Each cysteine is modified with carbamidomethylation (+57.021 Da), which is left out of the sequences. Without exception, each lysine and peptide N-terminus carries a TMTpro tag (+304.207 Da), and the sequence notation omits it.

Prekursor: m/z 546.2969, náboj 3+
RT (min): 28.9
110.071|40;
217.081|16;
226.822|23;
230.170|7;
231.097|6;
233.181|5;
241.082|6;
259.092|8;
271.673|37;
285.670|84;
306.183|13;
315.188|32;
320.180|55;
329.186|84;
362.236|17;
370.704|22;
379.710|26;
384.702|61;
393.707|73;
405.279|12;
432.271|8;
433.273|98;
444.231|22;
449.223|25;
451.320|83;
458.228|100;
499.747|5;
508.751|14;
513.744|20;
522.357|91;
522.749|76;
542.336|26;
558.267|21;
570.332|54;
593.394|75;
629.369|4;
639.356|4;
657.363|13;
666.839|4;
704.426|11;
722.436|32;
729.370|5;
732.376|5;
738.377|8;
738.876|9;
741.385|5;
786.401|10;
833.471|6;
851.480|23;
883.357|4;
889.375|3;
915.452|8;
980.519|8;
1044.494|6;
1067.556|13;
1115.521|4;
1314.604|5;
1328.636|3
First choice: GAHSEEEAAK
Estimated confidence: 0.99
Next best: -
Modifications: only the fixed ones
Elemental formula: C57[13C]14H115N15[15N]4O24
Error: -1.5 ppm
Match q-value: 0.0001
Observed mass: 1635.869 Da
Residues whose order the peaks leave open: none
Ion assignments:
m/z 110.071: immonium H
m/z 217.081: int. SE
m/z 231.097: int. EE-CO
m/z 241.082: int. EE-H2O
m/z 259.092: int. EE
m/z 285.670: b3^2
m/z 320.180: b4-H2O^2
m/z 329.186: b4^2
m/z 362.236: b1
m/z 384.702: b5-H2O^2
m/z 393.707: b5^2
m/z 405.279: a2
m/z 433.273: b2
m/z 449.223: b6-H2O^2
m/z 451.320: y1
m/z 458.228: b6^2
m/z 513.744: b7-H2O^2
m/z 522.357: y2
m/z 522.749: b7^2
m/z 542.336: a3
m/z 558.267: b8^2
m/z 570.332: b3
m/z 593.394: y3
m/z 629.369: a4
m/z 639.356: b4-H2O
m/z 657.363: b4
m/z 704.426: y4-H2O
m/z 722.436: y4
m/z 786.401: b5
m/z 833.471: y5-H2O
m/z 851.480: y5
m/z 915.452: b6
m/z 980.519: y6
m/z 1044.494: b7
m/z 1067.556: y7
m/z 1115.521: b8

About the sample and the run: Proteins were subjected to digestion with trypsin. The instrument was Orbitrap Fusion Lumos.